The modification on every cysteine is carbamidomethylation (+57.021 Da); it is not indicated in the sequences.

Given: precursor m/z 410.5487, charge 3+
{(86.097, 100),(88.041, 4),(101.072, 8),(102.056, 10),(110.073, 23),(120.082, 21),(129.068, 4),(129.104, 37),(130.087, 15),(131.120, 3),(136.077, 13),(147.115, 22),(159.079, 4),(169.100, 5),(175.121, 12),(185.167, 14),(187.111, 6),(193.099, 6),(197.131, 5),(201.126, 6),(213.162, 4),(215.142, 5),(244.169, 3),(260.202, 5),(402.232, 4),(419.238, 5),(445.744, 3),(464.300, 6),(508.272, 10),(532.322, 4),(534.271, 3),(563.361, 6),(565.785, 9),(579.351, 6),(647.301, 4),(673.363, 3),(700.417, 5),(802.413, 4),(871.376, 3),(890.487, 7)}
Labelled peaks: y1 (147.115) | y2 (260.202) | y4 (464.300) | y5 (563.361) | y6 (700.417) | y9^2 (508.272) | y10^2 (565.785) | y1-H2O (129.104) | y1-NH3 (130.087) | a2 (187.111) | imm. L/I (86.097) | imm. D (88.041) | imm. E (102.056) | imm. H (110.073) | imm. F (120.082)
Interpretation: VDGEEHVGFLK (0.99)
Mods: none
Formula: C55H84N14O18
Monoisotopic mass: 1228.6088 Da
Mass error: +12.6 ppm
Peptide ends: one end was not made by the enzyme
Residues whose order the peaks leave open: G3-E5, G8-F9

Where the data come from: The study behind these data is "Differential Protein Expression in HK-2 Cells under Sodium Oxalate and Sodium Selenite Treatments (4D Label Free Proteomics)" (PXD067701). The sample was sourced from Homo sapiens. Sample conditions: strain: HK-2; material: cells. Digestion was done with trypsin. Peptides were fragmented with HCD and the spectra were recorded on Q Exactive.